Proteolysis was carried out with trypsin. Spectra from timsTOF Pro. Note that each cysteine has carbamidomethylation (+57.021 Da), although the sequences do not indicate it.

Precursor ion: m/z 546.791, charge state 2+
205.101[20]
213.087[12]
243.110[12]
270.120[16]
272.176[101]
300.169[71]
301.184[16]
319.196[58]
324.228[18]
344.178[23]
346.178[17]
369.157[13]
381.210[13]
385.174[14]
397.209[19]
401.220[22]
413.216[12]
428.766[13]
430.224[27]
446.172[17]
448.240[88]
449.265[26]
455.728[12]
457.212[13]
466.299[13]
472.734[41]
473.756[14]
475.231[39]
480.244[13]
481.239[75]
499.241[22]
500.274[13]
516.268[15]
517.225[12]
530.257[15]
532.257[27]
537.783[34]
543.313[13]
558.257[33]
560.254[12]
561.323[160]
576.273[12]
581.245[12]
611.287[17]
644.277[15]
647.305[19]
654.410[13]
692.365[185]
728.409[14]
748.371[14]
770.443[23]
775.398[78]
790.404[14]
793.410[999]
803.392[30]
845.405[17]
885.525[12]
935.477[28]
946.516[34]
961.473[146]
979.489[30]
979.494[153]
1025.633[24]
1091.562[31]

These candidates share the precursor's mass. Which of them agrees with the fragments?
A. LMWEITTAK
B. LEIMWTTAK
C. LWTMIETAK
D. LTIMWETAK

C, sequence LWTMIETAK.

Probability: 0.99
Assignments:
272.18: a2
300.17: b2
301.18: y3-H2O
319.20: y3
344.18: int IET
346.18: int TMI
397.21: y7++
401.22: b3
430.22: y4-H2O
448.24: y4
481.24: y8-H2O++
532.26: b4
537.78: prec-H2O++
543.31: y5-H2O
561.32: y5
692.37: y6
775.40: y7-H2O
793.41: y7
961.47: y8-H2O
979.49: y8